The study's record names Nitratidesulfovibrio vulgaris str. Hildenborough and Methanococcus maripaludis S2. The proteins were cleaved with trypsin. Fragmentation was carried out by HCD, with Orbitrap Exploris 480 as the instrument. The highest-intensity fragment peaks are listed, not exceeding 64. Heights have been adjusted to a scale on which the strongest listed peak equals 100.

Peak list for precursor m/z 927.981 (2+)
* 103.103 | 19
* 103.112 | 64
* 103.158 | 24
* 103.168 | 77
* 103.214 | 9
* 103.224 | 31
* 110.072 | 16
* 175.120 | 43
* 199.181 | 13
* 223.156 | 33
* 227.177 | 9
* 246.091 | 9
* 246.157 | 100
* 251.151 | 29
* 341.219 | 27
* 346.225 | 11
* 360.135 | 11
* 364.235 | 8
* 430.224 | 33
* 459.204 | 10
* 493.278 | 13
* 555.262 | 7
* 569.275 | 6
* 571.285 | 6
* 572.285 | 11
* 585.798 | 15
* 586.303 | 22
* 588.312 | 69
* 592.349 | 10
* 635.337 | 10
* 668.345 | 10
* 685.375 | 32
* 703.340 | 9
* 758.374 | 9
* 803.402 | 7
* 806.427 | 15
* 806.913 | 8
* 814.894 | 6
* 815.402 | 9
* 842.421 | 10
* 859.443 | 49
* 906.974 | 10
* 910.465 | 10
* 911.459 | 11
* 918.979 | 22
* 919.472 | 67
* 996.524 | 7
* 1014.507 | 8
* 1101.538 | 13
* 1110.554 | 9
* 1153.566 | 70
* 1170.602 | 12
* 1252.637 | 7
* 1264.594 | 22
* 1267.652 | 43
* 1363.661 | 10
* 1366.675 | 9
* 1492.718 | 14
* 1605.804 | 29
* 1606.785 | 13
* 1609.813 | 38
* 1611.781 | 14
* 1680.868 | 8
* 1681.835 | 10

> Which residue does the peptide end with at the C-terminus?
R (arginine).

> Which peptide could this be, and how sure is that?
IINMNVPVDRDNVEAR (prob. 0.99)

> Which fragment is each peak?
175.120 y1, 199.181 a2, 227.177 b2, 246.091 NM internal, 246.157 y2, 341.219 b3, 360.135 NMN internal, 459.204 NMNV internal, 569.275 b5-NH3, 571.285 y5-NH3, 585.798 y10(2+), 586.303 b5, 588.312 y5, 635.337 y11(2+), 668.345 b6-NH3, 685.375 b6, 703.340 y6, 814.894 y14(2+), 815.402 y14(2+) 13C, 842.421 y7-NH3, 859.443 y7, 918.979 prec-H2O(2+), 919.472 prec-NH3(2+), 996.524 b9, 1153.566 y10-NH3, 1170.602 y10, 1252.637 y11-NH3, 1267.652 b11, 1366.675 y12-NH3, 1609.813 b14, 1611.781 y14-NH3
Apparently also in the isolation window: HIIEVYSANAYKYER, charge 2, m/z 928.47; its peaks: 251.151 b2, 364.235 b3, 493.278 b4, 592.349 b5, 1014.507 y8, 1101.538 y9, 1264.594 y10, 1492.718 y12, 1605.804 y13, 1681.835 b14